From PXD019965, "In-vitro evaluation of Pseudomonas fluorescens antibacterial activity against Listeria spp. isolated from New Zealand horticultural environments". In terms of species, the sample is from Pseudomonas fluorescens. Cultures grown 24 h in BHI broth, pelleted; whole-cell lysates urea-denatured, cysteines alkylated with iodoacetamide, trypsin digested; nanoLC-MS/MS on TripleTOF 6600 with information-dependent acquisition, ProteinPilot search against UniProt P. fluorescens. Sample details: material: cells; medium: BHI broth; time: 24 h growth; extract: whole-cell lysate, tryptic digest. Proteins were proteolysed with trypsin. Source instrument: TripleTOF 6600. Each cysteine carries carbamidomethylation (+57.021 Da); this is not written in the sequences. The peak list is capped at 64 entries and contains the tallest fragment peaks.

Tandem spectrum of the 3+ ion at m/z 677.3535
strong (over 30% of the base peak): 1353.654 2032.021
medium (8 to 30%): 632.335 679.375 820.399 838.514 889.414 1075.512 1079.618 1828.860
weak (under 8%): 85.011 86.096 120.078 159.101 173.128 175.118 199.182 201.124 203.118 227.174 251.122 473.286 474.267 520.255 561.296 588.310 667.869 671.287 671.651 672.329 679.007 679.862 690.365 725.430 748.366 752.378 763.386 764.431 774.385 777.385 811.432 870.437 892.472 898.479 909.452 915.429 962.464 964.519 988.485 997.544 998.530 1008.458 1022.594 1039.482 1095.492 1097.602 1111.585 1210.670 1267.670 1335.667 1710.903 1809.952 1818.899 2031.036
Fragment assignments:
- 820.399: y8
- 632.335: y6
- 838.514: b8
- 1079.618: b11
- 561.296: y5
- 909.452: y18++
- 1267.670: b13
- 725.430: b7
- 474.267: y4
- 86.096: imm L/I
- 1210.670: b12
- 1095.492: y11
- 1022.594: b10
- 175.118: y1
- 1008.458: y10
Proposed sequence: IVALRGDLPSGMGMASGELR
Match probability: 99%
Next best: -
Modified residues: none
Chemical formula: C85H148N26O27S2
Mass error: -3.0 ppm
Share of listed intensity explained: 23%
Bonds covered: 12 of 19
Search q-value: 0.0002
Measured neutral mass: 2029.039 Da